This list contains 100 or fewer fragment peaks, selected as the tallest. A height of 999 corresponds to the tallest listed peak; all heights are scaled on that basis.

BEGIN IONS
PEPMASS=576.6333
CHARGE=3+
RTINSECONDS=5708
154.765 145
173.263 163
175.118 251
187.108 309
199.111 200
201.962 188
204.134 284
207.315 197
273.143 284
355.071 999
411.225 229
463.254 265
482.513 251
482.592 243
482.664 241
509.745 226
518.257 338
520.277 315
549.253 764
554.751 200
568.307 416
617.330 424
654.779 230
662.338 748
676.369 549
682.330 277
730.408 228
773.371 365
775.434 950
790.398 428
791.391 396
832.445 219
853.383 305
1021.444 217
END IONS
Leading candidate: K[Carboxymethyl]YIVNVYQISEEGK
Confidence: likely, 75%
Measured neutral mass: 1726.878 Da
Annotated peaks:
- y2, 204.134
- y5, 549.253
- y6, 662.338
- y7, 790.398
- b3, 463.254
- b5, 676.369
- b6, 775.434
- b13++, 791.391
- y2-NH3, 187.108
- y7-NH3, 773.371
- y9-NH3++, 518.257

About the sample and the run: Sample: Mus musculus. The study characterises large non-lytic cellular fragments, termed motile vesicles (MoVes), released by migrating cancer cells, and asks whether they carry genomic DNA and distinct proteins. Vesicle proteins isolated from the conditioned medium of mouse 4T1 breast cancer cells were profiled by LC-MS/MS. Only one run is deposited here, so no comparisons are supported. The proteins had been digested by trypsin. Recorded on Orbitrap Fusion.